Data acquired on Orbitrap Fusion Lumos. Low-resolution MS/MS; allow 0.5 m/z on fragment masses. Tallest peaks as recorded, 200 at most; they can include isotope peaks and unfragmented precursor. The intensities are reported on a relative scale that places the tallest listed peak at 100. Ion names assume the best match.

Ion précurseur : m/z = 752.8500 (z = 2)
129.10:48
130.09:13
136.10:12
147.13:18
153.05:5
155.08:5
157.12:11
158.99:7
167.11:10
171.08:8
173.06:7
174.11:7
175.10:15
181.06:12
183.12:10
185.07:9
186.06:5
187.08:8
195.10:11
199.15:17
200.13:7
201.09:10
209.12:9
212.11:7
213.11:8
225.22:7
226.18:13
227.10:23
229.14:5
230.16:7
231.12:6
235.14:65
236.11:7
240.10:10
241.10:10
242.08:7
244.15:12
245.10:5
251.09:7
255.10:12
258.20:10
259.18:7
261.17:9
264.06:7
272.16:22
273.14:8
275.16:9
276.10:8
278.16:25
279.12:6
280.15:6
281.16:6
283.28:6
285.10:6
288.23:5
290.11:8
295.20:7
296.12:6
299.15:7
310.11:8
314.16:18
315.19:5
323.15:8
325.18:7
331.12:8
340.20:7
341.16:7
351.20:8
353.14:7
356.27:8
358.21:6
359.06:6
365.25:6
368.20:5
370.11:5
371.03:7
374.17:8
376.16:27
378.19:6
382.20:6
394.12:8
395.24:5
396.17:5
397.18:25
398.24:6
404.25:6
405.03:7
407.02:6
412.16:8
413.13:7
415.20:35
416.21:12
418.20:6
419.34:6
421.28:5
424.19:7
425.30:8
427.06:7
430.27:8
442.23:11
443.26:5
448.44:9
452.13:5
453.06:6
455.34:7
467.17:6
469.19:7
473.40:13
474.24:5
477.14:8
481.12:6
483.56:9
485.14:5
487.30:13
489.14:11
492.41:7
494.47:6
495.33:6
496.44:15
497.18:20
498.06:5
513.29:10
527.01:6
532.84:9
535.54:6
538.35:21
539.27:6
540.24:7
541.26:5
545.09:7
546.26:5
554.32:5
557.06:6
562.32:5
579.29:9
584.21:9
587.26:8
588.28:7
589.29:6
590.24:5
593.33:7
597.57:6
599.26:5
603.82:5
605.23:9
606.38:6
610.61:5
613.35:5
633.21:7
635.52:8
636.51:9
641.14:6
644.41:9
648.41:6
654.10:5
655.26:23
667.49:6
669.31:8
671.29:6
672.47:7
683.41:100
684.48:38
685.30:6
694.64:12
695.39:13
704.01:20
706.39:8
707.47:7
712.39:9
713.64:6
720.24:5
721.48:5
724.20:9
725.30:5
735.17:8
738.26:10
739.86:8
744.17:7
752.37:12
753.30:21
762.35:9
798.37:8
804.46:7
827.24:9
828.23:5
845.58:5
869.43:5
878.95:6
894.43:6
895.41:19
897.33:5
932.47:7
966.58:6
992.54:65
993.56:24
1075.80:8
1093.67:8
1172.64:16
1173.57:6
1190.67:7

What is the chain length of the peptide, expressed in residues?
14 amino acid residues.

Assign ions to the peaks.
y1 +R 175.10, y2 +P 272.16, y4 +GL 442.23, y7 +PSG 683.41, y8 +D 798.37, y9 +P 895.41, y9++ 448.44, y10 +P 992.54, b2 +HP 235.14, b4 +PT[Phospho] 513.29, y1-H2O 157.12, y3-NH3 368.20, y4-NH3 425.30, y12-H3PO4 1172.64, b3-H2O 314.16, b4-H3PO4 415.20, precursor-H3PO4++ 704.01, b4-H3PO4 M+1 416.21, y7 M+1 684.48, y10 M+1 993.56

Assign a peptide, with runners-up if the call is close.
HPPT[Phospho]PPDPSGGLPR
Match probability: 0.99
Lower-ranked matches: -

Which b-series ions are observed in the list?
b2 and b4.

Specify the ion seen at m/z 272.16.
m/z 272.16 corresponds to y2, i.e. the last 2 residues (PR), charge 1+.

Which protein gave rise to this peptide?
Gamma-aminobutyric acid type B receptor subunit 1 (Gabbr1, Q9WV18), residues 926 to 939.